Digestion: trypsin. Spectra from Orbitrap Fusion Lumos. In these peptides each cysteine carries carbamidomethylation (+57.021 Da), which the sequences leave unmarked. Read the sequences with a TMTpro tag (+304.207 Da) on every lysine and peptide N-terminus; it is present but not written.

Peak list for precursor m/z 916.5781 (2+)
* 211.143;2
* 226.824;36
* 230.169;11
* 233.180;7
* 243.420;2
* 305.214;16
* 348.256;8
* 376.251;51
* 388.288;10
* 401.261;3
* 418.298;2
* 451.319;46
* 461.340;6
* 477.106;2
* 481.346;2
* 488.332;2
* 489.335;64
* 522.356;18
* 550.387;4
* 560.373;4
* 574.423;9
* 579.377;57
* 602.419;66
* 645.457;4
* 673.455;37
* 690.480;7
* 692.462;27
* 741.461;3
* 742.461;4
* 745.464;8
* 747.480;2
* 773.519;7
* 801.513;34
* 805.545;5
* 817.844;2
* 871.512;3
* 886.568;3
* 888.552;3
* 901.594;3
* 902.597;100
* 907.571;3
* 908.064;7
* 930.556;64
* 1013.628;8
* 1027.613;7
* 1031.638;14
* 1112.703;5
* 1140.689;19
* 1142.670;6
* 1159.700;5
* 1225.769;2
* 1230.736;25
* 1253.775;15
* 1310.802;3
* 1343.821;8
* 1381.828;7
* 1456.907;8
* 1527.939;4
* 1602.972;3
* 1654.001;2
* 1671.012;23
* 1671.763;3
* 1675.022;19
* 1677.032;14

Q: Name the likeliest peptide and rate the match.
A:
- ALIAQEPLLGAK, 99%

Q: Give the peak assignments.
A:
  211.143 internal-PL
  305.214 whole tag
  348.256 a1
  376.251 b1
  451.319 y1
  461.340 a2
  489.335 b2
  522.356 y2
  574.423 a3
  579.377 y3
  602.419 b3
  645.457 a4
  673.455 b4
  692.462 y4
  773.519 a5
  801.513 b5
  805.545 y5
  902.597 y6
  907.571 precursor-H2O^2
  908.064 precursor-NH3^2
  930.556 b6
  1013.628 y7-H2O
  1027.613 b7
  1031.638 y7
  1112.703 a8
  1140.689 b8
  1142.670 y8-NH3
  1159.700 y8
  1230.736 y9
  1253.775 b9
  1310.802 b10
  1343.821 y10
  1381.828 b11
  1456.907 y11